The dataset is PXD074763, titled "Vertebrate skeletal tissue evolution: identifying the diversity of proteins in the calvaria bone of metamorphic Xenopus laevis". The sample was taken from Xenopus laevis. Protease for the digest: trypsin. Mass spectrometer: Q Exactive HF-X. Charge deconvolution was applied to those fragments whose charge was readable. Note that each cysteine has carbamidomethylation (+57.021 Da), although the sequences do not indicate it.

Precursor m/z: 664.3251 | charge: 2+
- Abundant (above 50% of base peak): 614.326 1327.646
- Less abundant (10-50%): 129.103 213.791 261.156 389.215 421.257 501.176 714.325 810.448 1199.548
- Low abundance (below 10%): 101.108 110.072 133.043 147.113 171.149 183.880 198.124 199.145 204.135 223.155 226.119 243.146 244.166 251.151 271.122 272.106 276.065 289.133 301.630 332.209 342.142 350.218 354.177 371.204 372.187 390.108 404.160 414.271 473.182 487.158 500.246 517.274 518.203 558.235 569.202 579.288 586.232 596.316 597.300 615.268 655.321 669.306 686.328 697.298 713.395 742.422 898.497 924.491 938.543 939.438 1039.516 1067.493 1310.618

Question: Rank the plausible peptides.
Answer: KCDNPVPQQGGK
Confidence in the match: secure
Other candidates: none

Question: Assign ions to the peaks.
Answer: 101.108 (a1); 129.103 (y1-H2O); 133.043 (immonium C(cam)); 147.113 (y1); 198.124 (int(PQ-CO)); 204.135 (y2); 226.119 (int(PQ)); 243.146 (y3-H2O); 261.156 (y3); 271.122 (b2-H2O); 272.106 (b2-NH3); 276.065 (int(CD)); 289.133 (b2); 354.177 (int(PQQ)); 371.204 (y4-H2O); 372.187 (y4-NH3); 389.215 (y4); 390.108 (int(CDN)); 404.160 (b3); 487.158 (int(CDNP)); 500.246 (y5-NH3); 501.176 (b4-NH3); 517.274 (y5); 518.203 (b4); 597.300 (y6-NH3); 614.326 (y6); 655.321 (parent-H2O^2); 686.328 (a6); 697.298 (b6-NH3); 713.395 (y7); 714.325 (b6); 810.448 (y8); 924.491 (y9); 939.438 (b8); 1039.516 (y10); 1067.493 (b9); 1199.548 (y11); 1327.646 (parent)

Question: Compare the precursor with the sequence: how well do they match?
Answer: Calc. m/z 664.3248, error +0.5 ppm.